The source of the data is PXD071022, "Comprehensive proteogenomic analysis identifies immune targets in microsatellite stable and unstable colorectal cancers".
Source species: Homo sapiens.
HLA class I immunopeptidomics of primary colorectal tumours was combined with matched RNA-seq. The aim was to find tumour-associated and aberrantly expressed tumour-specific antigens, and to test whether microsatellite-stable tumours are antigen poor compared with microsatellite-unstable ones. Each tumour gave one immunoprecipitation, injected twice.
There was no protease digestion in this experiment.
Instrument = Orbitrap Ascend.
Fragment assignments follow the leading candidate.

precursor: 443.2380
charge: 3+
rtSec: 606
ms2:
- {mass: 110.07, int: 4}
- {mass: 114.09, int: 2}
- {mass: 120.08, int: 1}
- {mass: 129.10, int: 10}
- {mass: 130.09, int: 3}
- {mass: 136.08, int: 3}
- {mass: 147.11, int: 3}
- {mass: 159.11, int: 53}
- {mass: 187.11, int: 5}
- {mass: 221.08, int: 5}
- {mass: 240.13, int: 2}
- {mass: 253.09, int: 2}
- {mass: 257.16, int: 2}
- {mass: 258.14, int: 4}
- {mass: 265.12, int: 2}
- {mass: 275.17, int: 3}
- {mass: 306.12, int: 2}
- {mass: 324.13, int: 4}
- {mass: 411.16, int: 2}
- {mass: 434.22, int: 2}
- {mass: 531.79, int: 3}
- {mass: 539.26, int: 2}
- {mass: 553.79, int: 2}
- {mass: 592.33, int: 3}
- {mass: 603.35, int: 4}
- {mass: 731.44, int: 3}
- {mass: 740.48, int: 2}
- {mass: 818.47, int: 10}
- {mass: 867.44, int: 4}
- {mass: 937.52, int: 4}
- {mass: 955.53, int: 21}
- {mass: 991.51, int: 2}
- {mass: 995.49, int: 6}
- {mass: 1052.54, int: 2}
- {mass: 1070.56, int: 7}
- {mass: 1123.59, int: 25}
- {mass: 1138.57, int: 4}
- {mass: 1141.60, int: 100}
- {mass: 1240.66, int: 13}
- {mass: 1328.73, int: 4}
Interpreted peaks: {"y1 +K": 147.11, "y2 +Q": 275.17, "y5 +TQV": 603.35, "y6 +K": 731.44, "y7 +S": 818.47, "y8 +H": 955.53, "y9 +D": 1070.56, "y10 +A": 1141.60, "y11 +V": 1240.66, "b2 +SV": 187.11, "b3 +A": 258.14, "y1-H2O": 129.10, "y1-NH3": 130.09, "y2-H2O": 257.16, "y8-H2O": 937.52, "y9-H2O": 1052.54, "y10-H2O": 1123.59, "b3-H2O": 240.13, "a2": 159.11, "internal DH": 253.09, "internal ADH": 324.13, "internal ADHS": 411.16, "Imm-H": 110.07}
Candidate sequences: {"SVADHSKTQVQK": "99%"}
Formula: C55H94N18O20
Cleavages seen: 9 of 11
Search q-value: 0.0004
Source protein: RING finger protein 32 (RNF32, Q9H0A6)
Organism: Homo sapiens
Precursor neutral mass: 1326.692 Da
Order not shown by the fragments: T8-V10